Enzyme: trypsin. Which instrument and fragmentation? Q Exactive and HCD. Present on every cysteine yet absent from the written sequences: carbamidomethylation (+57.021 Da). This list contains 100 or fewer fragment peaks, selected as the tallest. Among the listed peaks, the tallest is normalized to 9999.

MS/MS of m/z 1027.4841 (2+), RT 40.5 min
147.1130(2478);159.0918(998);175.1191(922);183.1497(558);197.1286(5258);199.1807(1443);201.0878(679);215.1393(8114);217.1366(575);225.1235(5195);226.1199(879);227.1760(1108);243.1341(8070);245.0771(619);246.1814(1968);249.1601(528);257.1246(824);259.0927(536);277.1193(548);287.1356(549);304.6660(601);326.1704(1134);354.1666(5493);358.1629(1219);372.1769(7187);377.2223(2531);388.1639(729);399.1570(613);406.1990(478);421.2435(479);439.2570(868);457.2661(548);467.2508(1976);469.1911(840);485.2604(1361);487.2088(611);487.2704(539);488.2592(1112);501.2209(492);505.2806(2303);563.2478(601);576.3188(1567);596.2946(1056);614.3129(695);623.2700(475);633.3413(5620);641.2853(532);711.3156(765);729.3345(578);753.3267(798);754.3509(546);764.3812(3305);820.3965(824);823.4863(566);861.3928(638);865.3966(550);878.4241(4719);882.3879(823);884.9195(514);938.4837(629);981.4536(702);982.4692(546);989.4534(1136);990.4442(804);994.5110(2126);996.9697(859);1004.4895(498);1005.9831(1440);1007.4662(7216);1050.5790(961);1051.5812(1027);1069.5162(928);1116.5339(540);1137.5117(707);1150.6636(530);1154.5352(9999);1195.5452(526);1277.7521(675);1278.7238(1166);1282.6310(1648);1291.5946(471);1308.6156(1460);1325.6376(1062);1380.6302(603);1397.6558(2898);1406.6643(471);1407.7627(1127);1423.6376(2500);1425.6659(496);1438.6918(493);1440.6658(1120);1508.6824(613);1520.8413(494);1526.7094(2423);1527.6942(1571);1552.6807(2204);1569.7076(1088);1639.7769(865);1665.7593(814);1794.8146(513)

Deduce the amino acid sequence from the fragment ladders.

The precursor ion (m/z 1027.4841, charge 2+) has a neutral mass of 2052.954 Da.

From the C-terminus, the y series, with water plus one proton (19.018) as its origin:
y1 147.1130: +128.0952 = K
y2 246.1814: +99.0684 = V
y3 377.2223: +131.0409 = M
y4 505.2806: +128.0583 = Q
y5 576.3188: +71.0382 = A
y6 633.3413: +57.0225 = G
y7 764.3812: +131.0399 = M
y8 878.4241: +114.0429 = N
y9 1007.4662: +129.0421 = E
y10 1154.5352: +147.0690 = F
y11 1325.6376: +171.1024 = K(+43.01)
y12 1440.6658: +115.0282 = D
y13 1569.7076: +129.0418 = E
Final y -> MH+: 484.25 = unidentified residues

The b series is read from the N-terminus and starts from a proton (1.007):
b2 243.1341: +242.1268 = a gap, perhaps E + L/I, or K + N
b3 372.1769: +129.0428 = E
b4 485.2604: +113.0835 = L/I
b6 729.3345: +244.0741 = a gap, perhaps D + E, or M(+15.99) + P

These steps get as far as [gap 242.1268]ELEDK[+43.0058]FENMGAQMVK, leaving the gaps open. L is written for L/I.

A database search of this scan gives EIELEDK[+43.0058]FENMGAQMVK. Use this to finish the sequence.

Gap 242.1268 -> EI (242.127)
Whole peptide: calculated 2052.950 Da, measured 2052.954.

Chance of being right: 90%
Annotated peaks: 1154.5352: y10; 215.1393: a2; 243.1341: b2; 1007.4662: y9; 372.1769: b3; 633.3413: y6; 354.1666: b3-H2O; 225.1235: b2-H2O; 878.4241: y8; 764.3812: y7; 377.2223: y3; 1423.6376: y12-NH3; 147.1130: y1; 505.2806: y4; 1552.6807: y13-NH3; 467.2508: b4-H2O; 246.1814: y2; 576.3188: y5; 1308.6156: y11-NH3; 485.2604: b4; 358.1629: int(LED); 989.4534: y9-H2O; 1440.6658: y12; 488.2592: y4-NH3; 1569.7076: y13; 1325.6376: y11; 596.2946: b5-H2O; 257.1246: int(GAQ); 1665.7593: y14-NH3; 990.4442: y9-NH3; 711.3156: b11^2; 388.1639: int(MGAQ); 1137.5117: y10-NH3; 861.3928: y8-NH3; 245.0771: int(ED); 563.2478: int(EDK[+43.0058]F); 729.3345: b6; 287.1356: int(DK[+43.0058]); 277.1193: int(FE); 457.2661: a4; 487.2704: y4-H2O; 1794.8146: y15-NH3